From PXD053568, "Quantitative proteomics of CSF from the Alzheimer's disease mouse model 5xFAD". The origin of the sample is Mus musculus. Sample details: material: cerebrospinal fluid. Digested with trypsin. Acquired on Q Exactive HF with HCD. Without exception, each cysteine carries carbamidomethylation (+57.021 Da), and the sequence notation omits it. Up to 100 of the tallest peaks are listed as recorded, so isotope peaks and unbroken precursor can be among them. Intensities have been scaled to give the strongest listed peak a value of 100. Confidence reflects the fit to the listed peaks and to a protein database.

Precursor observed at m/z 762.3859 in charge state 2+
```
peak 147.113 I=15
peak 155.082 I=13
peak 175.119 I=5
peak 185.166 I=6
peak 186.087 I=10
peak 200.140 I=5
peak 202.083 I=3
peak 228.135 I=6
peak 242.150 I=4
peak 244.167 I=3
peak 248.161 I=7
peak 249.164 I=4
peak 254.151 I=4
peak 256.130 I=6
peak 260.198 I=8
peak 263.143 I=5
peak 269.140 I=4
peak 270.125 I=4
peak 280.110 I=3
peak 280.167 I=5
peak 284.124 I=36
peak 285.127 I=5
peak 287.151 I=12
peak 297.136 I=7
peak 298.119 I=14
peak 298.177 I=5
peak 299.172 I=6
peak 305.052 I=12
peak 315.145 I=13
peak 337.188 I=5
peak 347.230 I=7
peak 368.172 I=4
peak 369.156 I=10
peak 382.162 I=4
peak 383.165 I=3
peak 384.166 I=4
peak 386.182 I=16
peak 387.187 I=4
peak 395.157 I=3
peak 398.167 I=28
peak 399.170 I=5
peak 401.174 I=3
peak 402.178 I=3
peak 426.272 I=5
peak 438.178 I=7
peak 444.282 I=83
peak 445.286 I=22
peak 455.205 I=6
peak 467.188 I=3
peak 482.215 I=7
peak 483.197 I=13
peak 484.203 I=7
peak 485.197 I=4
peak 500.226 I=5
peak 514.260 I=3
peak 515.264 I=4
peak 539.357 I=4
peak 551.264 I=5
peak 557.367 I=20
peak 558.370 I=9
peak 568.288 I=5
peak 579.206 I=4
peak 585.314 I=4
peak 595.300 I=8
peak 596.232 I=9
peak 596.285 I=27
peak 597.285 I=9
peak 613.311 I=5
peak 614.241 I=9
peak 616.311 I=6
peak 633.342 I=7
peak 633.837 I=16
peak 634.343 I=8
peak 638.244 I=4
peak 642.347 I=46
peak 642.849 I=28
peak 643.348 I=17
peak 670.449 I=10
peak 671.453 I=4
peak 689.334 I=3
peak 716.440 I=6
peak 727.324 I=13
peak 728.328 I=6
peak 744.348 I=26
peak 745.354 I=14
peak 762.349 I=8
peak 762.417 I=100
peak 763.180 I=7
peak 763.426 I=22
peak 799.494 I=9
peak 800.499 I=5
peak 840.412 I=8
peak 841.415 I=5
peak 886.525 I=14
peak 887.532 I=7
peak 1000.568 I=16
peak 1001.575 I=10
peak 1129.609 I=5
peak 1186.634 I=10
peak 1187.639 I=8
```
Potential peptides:
- (pyro)-QEPGENSEILPSLK (confidence 0.99)
Intensity explained: 47%
Cleavages seen: 12 of 13
Protein's organism: Mus musculus
Annotation: 444.28 y4; 642.35 y12^2+; 284.12 internal EPG; 398.17 internal PGEN; 642.85 y12^2+ isotope; 445.29 y4 isotope; 557.37 y5; 643.35 y12^2+ 2nd isotope; 1000.57 y9; 633.84 y12-NH3^2+; 147.11 y1; 886.53 y8; 1001.58 y9 isotope; 1186.63 y11; 670.45 y6; 799.49 y7; 614.24 internal PGENSE; 558.37 y5 isotope; 1187.64 y11 isotope; 634.34 y12-NH3^2+ isotope; 260.20 y2; 887.53 y8 isotope; 633.34 y12-H2O^2+; 347.23 y3; 285.13 internal EPG isotope; 399.17 internal PGEN isotope; 298.18 internal LPS; 1129.61 y10; 426.27 y4-H2O; 800.50 y7 isotope; 280.17 internal LPS-H2O; 671.45 y6 isotope; 638.24 b6; 539.36 y5-H2O; 485.20 internal PGENS; 395.16 b4